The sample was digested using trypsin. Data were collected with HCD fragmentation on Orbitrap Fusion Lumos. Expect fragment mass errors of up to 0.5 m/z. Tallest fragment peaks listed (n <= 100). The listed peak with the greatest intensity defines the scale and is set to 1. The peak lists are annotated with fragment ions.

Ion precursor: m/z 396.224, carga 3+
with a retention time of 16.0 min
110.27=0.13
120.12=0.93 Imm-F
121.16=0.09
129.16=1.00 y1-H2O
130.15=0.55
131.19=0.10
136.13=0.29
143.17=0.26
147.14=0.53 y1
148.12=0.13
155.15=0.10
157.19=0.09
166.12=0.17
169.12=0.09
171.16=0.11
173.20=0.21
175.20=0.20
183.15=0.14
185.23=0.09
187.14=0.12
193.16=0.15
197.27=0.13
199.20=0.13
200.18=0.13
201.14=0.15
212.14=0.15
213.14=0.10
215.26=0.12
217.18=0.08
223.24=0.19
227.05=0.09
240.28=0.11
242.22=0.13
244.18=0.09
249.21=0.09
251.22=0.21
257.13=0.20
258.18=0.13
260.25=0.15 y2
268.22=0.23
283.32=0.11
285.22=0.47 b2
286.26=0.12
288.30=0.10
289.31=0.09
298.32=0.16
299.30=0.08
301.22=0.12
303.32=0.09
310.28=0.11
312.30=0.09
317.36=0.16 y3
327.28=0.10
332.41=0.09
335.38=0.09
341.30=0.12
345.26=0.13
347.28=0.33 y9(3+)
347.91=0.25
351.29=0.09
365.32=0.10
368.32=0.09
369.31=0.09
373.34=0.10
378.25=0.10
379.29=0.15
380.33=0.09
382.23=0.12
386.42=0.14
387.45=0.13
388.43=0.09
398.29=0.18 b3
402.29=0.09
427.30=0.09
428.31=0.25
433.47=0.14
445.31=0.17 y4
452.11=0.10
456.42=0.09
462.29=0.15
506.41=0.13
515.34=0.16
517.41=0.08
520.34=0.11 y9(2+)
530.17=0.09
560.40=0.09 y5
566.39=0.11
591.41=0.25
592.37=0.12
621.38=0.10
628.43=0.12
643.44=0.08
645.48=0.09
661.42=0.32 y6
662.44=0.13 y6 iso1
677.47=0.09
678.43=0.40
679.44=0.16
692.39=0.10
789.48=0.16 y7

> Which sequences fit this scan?
FHLKTDQGIK, probability 99%

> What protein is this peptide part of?
Catalase (A0A913WTG8), residues 232 to 241; number of other genes with the same peptide: 1.

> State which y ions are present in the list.
y1, y2, y3, y4, y5, y6, y7 and y9.

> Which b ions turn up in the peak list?
b2 and b3.

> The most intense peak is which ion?
The peak at m/z 129.16 is the ion y1-H2O, which here means the last residue (K), charge 1+ after loss of water.